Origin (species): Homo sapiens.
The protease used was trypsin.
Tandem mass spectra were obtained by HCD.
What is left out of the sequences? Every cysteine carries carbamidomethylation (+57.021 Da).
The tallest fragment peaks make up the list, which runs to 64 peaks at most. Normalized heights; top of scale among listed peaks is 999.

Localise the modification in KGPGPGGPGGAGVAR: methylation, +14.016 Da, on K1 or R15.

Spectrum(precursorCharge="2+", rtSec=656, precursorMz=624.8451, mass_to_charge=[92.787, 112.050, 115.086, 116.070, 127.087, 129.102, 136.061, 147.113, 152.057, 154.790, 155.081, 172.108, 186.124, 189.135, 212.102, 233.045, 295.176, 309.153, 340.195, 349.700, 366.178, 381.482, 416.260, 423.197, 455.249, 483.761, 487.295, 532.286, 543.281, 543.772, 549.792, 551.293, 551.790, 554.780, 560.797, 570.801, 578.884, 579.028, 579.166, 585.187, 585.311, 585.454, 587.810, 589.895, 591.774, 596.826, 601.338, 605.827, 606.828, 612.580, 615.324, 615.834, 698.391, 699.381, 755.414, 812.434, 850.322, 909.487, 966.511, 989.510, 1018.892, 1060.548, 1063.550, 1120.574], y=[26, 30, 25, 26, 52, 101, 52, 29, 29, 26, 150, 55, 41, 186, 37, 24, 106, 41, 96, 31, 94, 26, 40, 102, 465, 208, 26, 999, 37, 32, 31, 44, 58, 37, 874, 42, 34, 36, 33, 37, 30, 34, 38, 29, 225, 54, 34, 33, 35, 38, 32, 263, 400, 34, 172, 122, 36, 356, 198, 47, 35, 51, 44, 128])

Supporting ion data: y11(2+) at 455.249, y13(2+) at 532.286 and y14(2+) at 560.797. Fit: R15, not K1. The site is R15: KGPGPGGPGGAGVAR[+14.0157].

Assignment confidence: high
Peak labels: {"int(GP-CO)": 127.087, "int(GP)": 155.081, "y1-NH3": 172.108, "b2": 186.124, "y1": 189.135, "int(GPG)": 212.102, "int(GPGP)": 309.153, "b4": 340.195, "y8(2+)": 349.700, "int(PGPGG)": 366.178, "y4": 416.260, "int(PGGPGG)": 423.197, "y11(2+)": 455.249, "y12(2+)": 483.761, "y5": 487.295, "y13(2+)": 532.286, "b7": 551.293, "y14(2+)": 560.797, "y7": 601.338, "precursor-H2O(2+)": 615.834, "y8": 698.391, "y9": 755.414, "y10": 812.434, "y11": 909.487, "y12": 966.511, "b13": 989.510, "b14": 1060.548, "y13": 1063.550, "y14": 1120.574}